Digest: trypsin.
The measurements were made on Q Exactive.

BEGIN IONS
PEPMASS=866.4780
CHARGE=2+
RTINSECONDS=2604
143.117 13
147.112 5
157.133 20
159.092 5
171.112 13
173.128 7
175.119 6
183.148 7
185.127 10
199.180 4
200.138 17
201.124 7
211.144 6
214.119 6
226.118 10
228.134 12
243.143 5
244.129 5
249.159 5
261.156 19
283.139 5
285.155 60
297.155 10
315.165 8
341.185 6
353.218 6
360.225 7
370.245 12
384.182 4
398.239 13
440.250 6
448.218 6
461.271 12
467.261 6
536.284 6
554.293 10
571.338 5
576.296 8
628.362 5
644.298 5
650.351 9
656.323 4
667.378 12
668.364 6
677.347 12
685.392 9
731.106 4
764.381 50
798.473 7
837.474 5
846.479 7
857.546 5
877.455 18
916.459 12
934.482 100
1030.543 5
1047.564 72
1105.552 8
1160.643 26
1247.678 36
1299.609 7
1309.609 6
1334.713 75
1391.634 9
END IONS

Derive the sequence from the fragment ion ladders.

The neutral mass is 1730.941 Da for the 2+ precursor at m/z 866.4780.

y series, C-terminal residue first, counted from water plus a proton (19.018):
y1 147.112: +128.094 = K
y2 261.156: +114.044 = N
y3 360.225: +99.069 = V
y4 461.271: +101.046 = T
y5 576.296: +115.025 = D
y6 677.347: +101.051 = T
y7 764.381: +87.034 = S
y8 877.455: +113.074 = L/I
y9 934.482: +57.027 = G
y10 1047.564: +113.082 = L/I
y11 1160.643: +113.079 = L/I
y12 1247.678: +87.035 = S
y13 1334.713: +87.035 = S
Remaining mass between the last y ion and MH+: 397.24 = a stretch that the mass alone does not identify

Stepping through the b ions from the N-terminus, beginning from a proton (1.007):
b2 171.112: +170.105 = tentatively A + V, or G + L/I, order unknown
b3 285.155: +114.043 = N
b4 398.239: +113.084 = L/I
b ion 685.392: +287.153 = tentatively M + R, order unknown
b ion 798.473: +113.081 = L/I

What the steps support is {170.105}NLSSLLGLSTDTVNK; they leave the rest open. L = Leu or Ile.

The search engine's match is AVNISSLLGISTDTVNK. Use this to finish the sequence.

AV weighs 170.106, for the gap of 170.105.
Peptide mass: 1730.941 Da (calculated).

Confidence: 99%
Ions assigned:
934.482: y9
1334.713: y13
1047.564: y10
285.155: b3
764.381: y7
1247.678: y12
1160.643: y11
261.156: y2
877.455: y8
200.138: int(NI-28)
398.239: b4
171.112: b2
143.117: a2
370.245: a4
461.271: y4
228.134: int(NI)
667.378: b7-18
677.347: y6
916.459: y9-18
297.155: int(NIS-18)
554.293: b6-18
685.392: b7
576.296: y5
315.165: int(NIS)
201.124: int(IS)
798.473: b8
360.225: y3
173.128: int(IS-28)
668.364: b7-17
467.261: b5-18
214.119: int(VN)
1030.543: y10-17
244.129: y2-17
837.474: b9-18
147.112: y1
243.143: y2-18